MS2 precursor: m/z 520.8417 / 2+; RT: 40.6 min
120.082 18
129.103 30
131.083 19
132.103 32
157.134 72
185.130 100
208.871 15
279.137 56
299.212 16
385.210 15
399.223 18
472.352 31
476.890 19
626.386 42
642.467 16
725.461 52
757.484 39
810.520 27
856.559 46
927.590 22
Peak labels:
y1 +L 132.10
y4 +KLV 472.35
y6 +GI 642.47
y7 +D 757.48
y8 +V 856.56
y9 +A 927.59
b2 +IA 185.13
b4 +VD 399.22
b8 810.52
a2 157.13
int. GIK 299.21
int. VDGI 385.21
Possible peptides:
1. IAVDGIKLVL 99%
Error: +4.5 ppm | Explained intensity: 63% | Cleavages seen: 7 of 9 | Peptide ends: one end was not made by the enzyme | Residues the ladder does not order: G5-I6, K7-L8

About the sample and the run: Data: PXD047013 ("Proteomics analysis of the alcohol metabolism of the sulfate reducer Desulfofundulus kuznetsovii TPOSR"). Sample origin: Desulfofundulus sp. TPOSR. Recorded for this sample: strain: TPOSR (DSM 110707); genome: GCF_011393055.1; material: cells; treatment: methanol (20 mM) as electron donor; time: mid-exponential phase. Enzyme: trypsin. These are HCD spectra acquired on Orbitrap Exploris 480.